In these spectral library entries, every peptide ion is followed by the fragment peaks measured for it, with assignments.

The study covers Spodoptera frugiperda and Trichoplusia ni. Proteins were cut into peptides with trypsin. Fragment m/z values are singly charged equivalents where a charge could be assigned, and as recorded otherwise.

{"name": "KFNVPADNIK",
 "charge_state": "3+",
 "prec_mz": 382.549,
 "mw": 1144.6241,
 "masses": [110.072, 120.081, 129.102, 130.086, 133.043, 136.076, 141.102, 143.118, 147.113, 156.077, 158.092, 169.097, 173.129, 175.119, 176.107, 183.149, 185.165, 186.124, 187.144, 198.124, 200.140, 214.119, 218.150, 219.149, 221.128, 223.108, 230.077, 231.149, 246.181, 249.123, 250.082, 251.150, 255.145, 258.161, 260.197, 272.122, 272.172, 284.124, 301.114, 315.203, 345.192, 355.174, 359.189, 372.203, 373.186, 374.244, 385.258, 386.206, 390.214, 398.166, 402.246, 444.264, 461.288, 472.260, 483.258, 489.274, 511.247, 514.303, 517.273, 560.304, 615.347, 649.351, 657.356, 664.341],
 "heights": [16, 100, 24, 14, 4, 13, 8, 5, 23, 11, 4, 7, 4, 18, 13, 7, 8, 4, 3, 7, 5, 4, 3, 18, 26, 3, 10, 4, 3, 3, 6, 8, 9, 7, 7, 5, 9, 6, 10, 22, 12, 4, 10, 8, 15, 6, 7, 3, 15, 14, 11, 4, 6, 6, 6, 14, 3, 16, 22, 17, 16, 6, 22, 15],
 "assignment": ["", "F immonium", "y1-H2O", "y1-NH3", "", "", "", "", "y1", "", "", "", "", "", "", "", "", "", "", "", "", "", "", "", "", "", "", "", "", "", "", "", "", "b2-H2O", "y2", "", "", "internal PAD", "internal ADN", "", "", "", "", "b3-H2O", "b3-NH3", "y3", "", "", "b3", "internal PADN", "", "", "", "b4-NH3", "", "", "internal PADNI", "", "", "y5", "", "", "y6", ""]}
Probability correct: 99%

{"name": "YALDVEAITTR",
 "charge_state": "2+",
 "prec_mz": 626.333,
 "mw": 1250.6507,
 "masses": [112.087, 119.049, 136.076, 157.133, 158.092, 162.091, 164.070, 175.119, 183.113, 185.128, 187.108, 201.087, 201.123, 203.103, 207.113, 215.102, 229.118, 235.108, 259.140, 261.159, 276.166, 282.181, 289.155, 300.155, 303.170, 314.171, 328.186, 342.176, 344.144, 348.192, 360.187, 371.229, 377.214, 378.166, 397.212, 399.225, 415.181, 418.195, 449.203, 457.228, 463.218, 473.272, 490.299, 528.267, 534.294, 544.313, 561.335, 646.356, 672.365, 690.378, 745.424, 789.446, 860.449, 886.460, 887.452, 904.472, 973.533, 999.546, 1017.557, 1088.593],
 "heights": [1, 3, 100, 7, 3, 2, 1, 15, 2, 5, 5, 2, 6, 2, 88, 4, 15, 71, 4, 2, 5, 1, 3, 15, 3, 1, 3, 1, 5, 4, 7, 2, 15, 3, 1, 2, 8, 1, 2, 1, 9, 2, 13, 4, 1, 1, 42, 1, 6, 57, 1, 51, 2, 2, 3, 69, 1, 2, 48, 18],
 "assignment": ["R-NH3 immonium", "", "Y immonium", "internal AL-CO", "y1-NH3", "", "", "y1", "", "internal AL", "internal DV-CO", "internal EA", "internal LD-CO", "internal TT", "a2", "internal DV", "internal LD", "b2", "y2-NH3", "", "y2", "", "", "internal ALD", "", "internal EAI", "internal LDV", "", "internal DVE", "b3", "y3-NH3", "", "y3", "", "", "internal ALDV", "internal DVEA", "", "", "internal LDVE", "b4", "y4-NH3", "y4", "", "", "y5-NH3", "y5", "", "y6-H2O", "y6", "", "y7", "", "y8-H2O", "y8-NH3", "y8", "", "y9-H2O", "y9", "y10"]}
Probability correct: 99%

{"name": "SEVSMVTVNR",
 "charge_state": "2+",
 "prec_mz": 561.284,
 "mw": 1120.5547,
 "masses": [110.072, 120.081, 126.055, 129.102, 130.086, 136.076, 147.113, 154.050, 155.082, 157.134, 158.091, 159.092, 171.076, 171.149, 173.129, 175.087, 175.119, 183.149, 185.129, 185.165, 187.108, 189.087, 199.144, 201.123, 203.121, 212.103, 217.082, 226.119, 226.155, 232.140, 244.166, 246.124, 247.107, 251.105, 264.135, 272.134, 272.172, 316.148, 331.177, 333.192, 334.197, 347.167, 359.169, 389.143, 446.163, 464.214, 489.279, 557.300, 558.309, 571.320, 588.347, 621.276, 667.323, 668.300, 719.388, 741.339, 759.353, 805.344, 806.420, 828.441, 872.437, 905.487, 911.457, 925.408],
 "heights": [17, 28, 14, 31, 14, 24, 26, 12, 10, 27, 10, 17, 14, 27, 24, 10, 55, 9, 15, 15, 10, 60, 12, 15, 11, 8, 100, 9, 8, 42, 39, 13, 11, 13, 10, 14, 10, 8, 10, 10, 18, 13, 10, 15, 14, 27, 35, 19, 33, 29, 34, 8, 21, 8, 24, 9, 12, 9, 73, 11, 9, 30, 8, 16],
 "assignment": ["", "", "", "", "", "", "", "", "", "", "y1-NH3", "", "", "", "", "", "y1", "", "", "", "", "a2", "", "", "", "", "b2", "", "", "", "", "", "", "", "", "y2-NH3", "", "b3", "", "", "", "", "", "", "", "", "y4", "", "", "y5-NH3", "y5", "", "", "", "y6", "", "", "", "y7", "", "", "y8", "", ""]}
Probability correct: 99%

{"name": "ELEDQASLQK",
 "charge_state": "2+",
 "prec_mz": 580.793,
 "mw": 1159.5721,
 "masses": [120.081, 129.066, 129.102, 130.086, 136.076, 141.066, 147.113, 159.092, 175.119, 197.129, 199.071, 199.108, 209.092, 215.139, 225.123, 226.121, 227.067, 227.103, 240.134, 242.150, 243.134, 244.093, 245.076, 257.161, 258.145, 262.140, 275.171, 278.114, 283.144, 311.139, 315.130, 342.129, 354.165, 355.125, 356.146, 373.131, 373.172, 384.151, 388.255, 391.182, 469.192, 471.172, 472.175, 475.288, 497.236, 513.192, 521.226, 546.325, 600.269, 617.277, 618.281, 657.357, 674.383, 734.310, 754.370, 789.410, 831.326, 847.348, 848.349, 850.434, 851.429, 900.438, 918.453, 1011.417],
 "heights": [100, 7, 20, 12, 79, 4, 19, 3, 4, 45, 3, 5, 4, 58, 17, 3, 9, 11, 4, 5, 9, 10, 6, 9, 19, 12, 13, 3, 60, 6, 3, 3, 6, 9, 16, 3, 16, 3, 9, 11, 3, 7, 15, 20, 3, 3, 3, 18, 4, 13, 54, 11, 7, 3, 3, 16, 3, 3, 8, 3, 8, 6, 15, 4],
 "assignment": ["", "", "y1-H2O", "y1-NH3", "", "", "y1", "", "", "", "", "", "", "a2", "b2-H2O", "", "", "", "", "", "b2", "", "", "y2-H2O", "y2-NH3", "", "y2", "", "", "", "internal DQA", "", "b3-H2O", "", "", "", "", "", "y3", "", "b4-H2O", "", "", "y4", "", "", "", "y5", "", "", "", "y6-NH3", "y6", "", "", "y7", "", "", "", "", "", "y8-H2O", "y8", ""]}
Probability correct: 99%

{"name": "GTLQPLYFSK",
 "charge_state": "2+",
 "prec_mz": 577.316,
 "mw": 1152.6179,
 "masses": [110.072, 113.071, 120.081, 125.107, 129.102, 130.086, 131.082, 131.118, 136.076, 141.066, 145.097, 147.113, 157.134, 159.077, 173.092, 175.119, 183.149, 185.129, 187.071, 187.144, 196.145, 199.181, 205.097, 211.144, 216.134, 225.123, 226.155, 234.145, 241.155, 242.150, 244.166, 249.160, 254.150, 263.139, 277.152, 283.144, 286.176, 289.187, 294.182, 311.139, 341.181, 358.209, 374.208, 381.213, 391.160, 402.245, 457.241, 485.240, 493.283, 515.331, 521.276, 544.276, 629.373, 657.363, 736.398, 740.404, 754.413, 757.431, 848.435, 864.462, 865.447, 870.515, 929.410, 983.599],
 "heights": [23, 9, 58, 8, 42, 17, 15, 31, 27, 13, 30, 31, 7, 26, 45, 18, 23, 8, 7, 11, 24, 15, 13, 44, 9, 8, 18, 33, 7, 41, 22, 6, 66, 31, 8, 8, 23, 11, 8, 7, 6, 12, 44, 46, 8, 6, 9, 7, 15, 6, 11, 36, 23, 11, 7, 10, 100, 49, 7, 16, 25, 47, 11, 14],
 "assignment": ["", "", "F immonium", "", "y1-H2O", "y1-NH3", "a2", "", "Y immonium", "b2-H2O", "", "y1", "", "b2", "", "", "internal PL-CO", "", "", "", "", "", "", "internal PL", "y2-H2O", "", "", "y2", "", "internal LQ", "a3", "internal LY-CO", "b3-H2O", "", "internal LY", "internal YF-CO", "", "", "", "internal YF", "", "", "internal PLY", "y3", "", "", "", "", "", "", "internal PLYF", "y4", "", "y5", "y6-H2O", "", "y6", "", "", "y7-H2O", "y7-NH3", "", "", ""]}
Probability correct: 99%